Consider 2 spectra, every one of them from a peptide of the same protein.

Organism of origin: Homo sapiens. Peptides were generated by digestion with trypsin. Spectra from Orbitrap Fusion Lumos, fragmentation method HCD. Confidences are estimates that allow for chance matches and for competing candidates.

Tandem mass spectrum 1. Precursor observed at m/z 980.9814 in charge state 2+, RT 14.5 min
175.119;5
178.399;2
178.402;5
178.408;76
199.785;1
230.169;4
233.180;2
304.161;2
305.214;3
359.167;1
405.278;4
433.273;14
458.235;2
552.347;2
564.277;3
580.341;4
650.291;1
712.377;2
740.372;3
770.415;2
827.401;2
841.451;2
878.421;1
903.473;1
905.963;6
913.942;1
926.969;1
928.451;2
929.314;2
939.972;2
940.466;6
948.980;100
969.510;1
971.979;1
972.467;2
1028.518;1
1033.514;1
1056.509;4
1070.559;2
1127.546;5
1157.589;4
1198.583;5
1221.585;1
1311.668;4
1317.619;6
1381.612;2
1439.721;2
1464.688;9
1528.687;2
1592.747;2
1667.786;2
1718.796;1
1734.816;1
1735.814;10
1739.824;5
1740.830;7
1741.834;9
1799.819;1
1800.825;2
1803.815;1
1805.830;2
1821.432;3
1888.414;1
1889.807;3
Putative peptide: [TMTpro]-QFC[Carbamidomethyl]STQAALQAM[Oxidation]ER
How sure: very strong
Close rivals: none close
Assigned peaks:
ion	m/z
y1	175.119
y2	304.161
intact tag	305.214
a1	405.278
b1	433.273
y4-CH4SO	458.235
a2	552.347
b2	580.341
y5	650.291
a3	712.377
b3	740.372
y7-CH4SO	770.415
b4	827.401
y8-CH4SO	841.451
b5	928.451
prec-CH4SO²⁺	948.980
y9-CH4SO	969.510
prec-H2O²⁺	971.979
prec-NH3²⁺	972.467
a6	1028.518
y9	1033.514
b6	1056.509
y10-CH4SO	1070.559
b7	1127.546
y11-CH4SO	1157.589
b8	1198.583
y11	1221.585
b9	1311.668
y12-CH4SO	1317.619
y12	1381.612
b10	1439.721
y13-CH4SO	1464.688
y13	1528.687

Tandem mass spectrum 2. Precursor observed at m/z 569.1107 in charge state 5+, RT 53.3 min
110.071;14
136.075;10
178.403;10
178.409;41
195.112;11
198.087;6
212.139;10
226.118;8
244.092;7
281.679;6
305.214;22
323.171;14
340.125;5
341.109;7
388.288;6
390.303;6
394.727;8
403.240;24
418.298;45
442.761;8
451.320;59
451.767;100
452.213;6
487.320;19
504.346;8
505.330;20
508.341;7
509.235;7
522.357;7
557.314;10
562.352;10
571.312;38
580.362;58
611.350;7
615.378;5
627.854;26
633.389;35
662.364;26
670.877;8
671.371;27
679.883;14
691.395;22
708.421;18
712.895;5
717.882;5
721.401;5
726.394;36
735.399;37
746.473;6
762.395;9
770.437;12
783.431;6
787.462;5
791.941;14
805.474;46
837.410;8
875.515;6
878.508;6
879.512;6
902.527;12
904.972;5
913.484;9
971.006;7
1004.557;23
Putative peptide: [TMTpro]-LSQLEEHLSQLQDNPPQEK[TMTpro]
How sure: very strong
Close rivals: none close
Assigned peaks:
ion	m/z
Imm-H	110.071
int(PP)	195.112
int(PQ)	226.118
int(QD)	244.092
y2-H2O²⁺	281.679
intact tag	305.214
int(PPQ)	323.171
a1	390.303
y4-NH3²⁺	394.727
y4²⁺	403.240
b1	418.298
y5-H2O²⁺	442.761
y1	451.320
y5²⁺	451.767
int(PPQE)	452.213
b2-H2O	487.320
b2	505.330
int(LEEH)	509.235
y2-H2O	562.352
b7²⁺	571.312
y2	580.362
b3-H2O	615.378
b8²⁺	627.854
b3	633.389
b9-H2O²⁺	662.364
b9²⁺	671.371
y3-NH3	691.395
y3	708.421
b10-H2O²⁺	726.394
b10²⁺	735.399
b4	746.473
b11-NH3²⁺	783.431
y4-H2O	787.462
b11²⁺	791.941
y4	805.474
b5	875.515
y5	902.527
b13-NH3²⁺	904.972
b13²⁺	913.484
b6	1004.557

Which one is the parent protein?
Nuclear mitotic apparatus protein 1 (NUMA1, Q14980).